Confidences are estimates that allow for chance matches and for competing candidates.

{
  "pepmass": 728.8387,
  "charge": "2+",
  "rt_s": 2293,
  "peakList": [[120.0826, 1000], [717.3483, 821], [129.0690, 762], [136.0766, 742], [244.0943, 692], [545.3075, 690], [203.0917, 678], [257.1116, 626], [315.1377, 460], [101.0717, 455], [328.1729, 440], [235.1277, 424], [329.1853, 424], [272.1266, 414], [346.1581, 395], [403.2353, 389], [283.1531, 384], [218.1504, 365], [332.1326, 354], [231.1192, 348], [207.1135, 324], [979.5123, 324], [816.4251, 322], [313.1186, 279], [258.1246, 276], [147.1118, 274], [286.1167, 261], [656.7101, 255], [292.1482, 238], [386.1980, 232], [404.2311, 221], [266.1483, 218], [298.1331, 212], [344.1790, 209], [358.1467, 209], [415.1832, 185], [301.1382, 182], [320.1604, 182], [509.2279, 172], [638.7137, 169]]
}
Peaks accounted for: 147.11 y1 +K; 218.15 y2 +A; 403.24 y4 +GQ; 545.31 y6 +AA; 717.35 y8 +GD; 816.43 y9 +V; 129.07 b2 +GA; 244.09 b3 +D; 329.19 y3-NH3; 386.20 y4-NH3; 313.12 b4-H2O; 101.07 a2; 272.13 internal-VGD; 320.16 internal-YVG; 120.08 imm F; 136.08 imm Y
Hits:
- GADSFYVGDAAGQAK	99%
Chemical formula: C63H93N17O23
Theoretical neutral mass: 1455.6630 Da
Mass error: -0.1 ppm
Intensity explained: 52%
Cleavages seen: 8 of 14
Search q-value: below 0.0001
From protein: 3-oxoacyl-(Acyl-carrier-protein) synthase (Cgl2495, Q8NMS0)
Protein's organism: Corynebacterium glutamicum
Measured neutral mass: 1455.663 Da
Order not fixed by the main ion series: G1-A2, S4-Y6, G8-D9, G12-Q13

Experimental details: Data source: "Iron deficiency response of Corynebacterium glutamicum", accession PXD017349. Organism of origin: Corynebacterium glutamicum ATCC 13032. Cells disrupted by bead beating; soluble proteins digested in solution with trypsin; ultrafiltered through a 10 kDa filter; nanoLC-MS/MS shotgun (DDA) and SWATH-MS on a TripleTOF 6600. The sample: strain: ATCC 13032; genotype: wild type; material: cells; medium: glucose minimal medium; time: late exponential phase; treatment: regular iron; dose: 36 µM iron. The proteins were cleaved with trypsin. Recorded on TripleTOF 6600.